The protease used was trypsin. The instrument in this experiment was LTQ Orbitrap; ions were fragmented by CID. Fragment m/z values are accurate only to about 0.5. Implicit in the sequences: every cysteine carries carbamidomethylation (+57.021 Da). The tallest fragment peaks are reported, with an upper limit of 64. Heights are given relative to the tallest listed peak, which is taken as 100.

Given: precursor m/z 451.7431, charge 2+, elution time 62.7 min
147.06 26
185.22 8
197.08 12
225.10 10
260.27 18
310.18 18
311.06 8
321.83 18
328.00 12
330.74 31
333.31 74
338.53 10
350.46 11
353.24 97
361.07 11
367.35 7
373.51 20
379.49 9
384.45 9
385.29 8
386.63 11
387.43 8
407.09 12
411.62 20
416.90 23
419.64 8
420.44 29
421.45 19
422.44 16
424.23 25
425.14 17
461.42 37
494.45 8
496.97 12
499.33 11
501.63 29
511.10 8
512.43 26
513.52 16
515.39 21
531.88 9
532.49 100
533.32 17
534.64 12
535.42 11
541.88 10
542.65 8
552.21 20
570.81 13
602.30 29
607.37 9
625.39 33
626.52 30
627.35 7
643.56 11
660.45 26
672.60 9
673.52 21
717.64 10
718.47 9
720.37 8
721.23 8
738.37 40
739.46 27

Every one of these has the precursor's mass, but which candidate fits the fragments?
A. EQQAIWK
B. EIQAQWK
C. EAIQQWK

EIQAQWK, choice B. b and y ions with a match: 4 for A, 7 for B and 4 for C.

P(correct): 0.99
Peak annotations: y1 at 147.06, y2 at 333.31, y3 at 461.42, y4 at 532.49, y5 at 660.45, y5(2+) at 330.74, b2-18 at 225.10, b3-18 at 353.24, b4-18 at 424.23, b6-18 at 738.37, y4 M+1 at 533.32